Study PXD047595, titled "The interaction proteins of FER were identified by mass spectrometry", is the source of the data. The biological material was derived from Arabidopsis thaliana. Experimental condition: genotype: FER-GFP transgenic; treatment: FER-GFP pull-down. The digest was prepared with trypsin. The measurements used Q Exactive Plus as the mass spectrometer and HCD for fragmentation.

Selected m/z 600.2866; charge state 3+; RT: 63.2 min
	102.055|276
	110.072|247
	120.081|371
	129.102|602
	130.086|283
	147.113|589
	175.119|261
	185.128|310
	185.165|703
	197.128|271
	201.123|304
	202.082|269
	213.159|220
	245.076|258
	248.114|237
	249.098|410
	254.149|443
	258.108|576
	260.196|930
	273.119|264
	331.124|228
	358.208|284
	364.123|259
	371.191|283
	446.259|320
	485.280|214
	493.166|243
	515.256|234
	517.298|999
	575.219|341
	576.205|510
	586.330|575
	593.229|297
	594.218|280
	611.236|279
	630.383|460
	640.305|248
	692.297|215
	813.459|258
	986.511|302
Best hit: QHDETVTNDEIAADLK
Estimated probability: 90%
Runners-up: -
Modifications: none
Formula: C74H119N21O31
Neutral mass: 1797.838 Da
Specificity: one end was not made by the enzyme
Explained peaks: 517.298 is y5, 260.196 is y2, 129.102 is y1-H2O, 147.113 is y1, 258.108 is AAD internal, 630.383 is y6, 249.098 is b2-NH3, 446.259 is y4, 185.128 is IA internal, 201.123 is TV internal, 593.229 is b5-H2O, 130.086 is y1-NH3, 371.191 is IAAD internal, 594.218 is b5-NH3, 611.236 is b5, 102.055 is imm. E, 364.123 is b3-NH3, 245.076 is DE internal, 110.072 is imm. H, 493.166 is b4-NH3, 248.114 is b2-H2O, 331.124 is TND internal, 692.297 is b6-H2O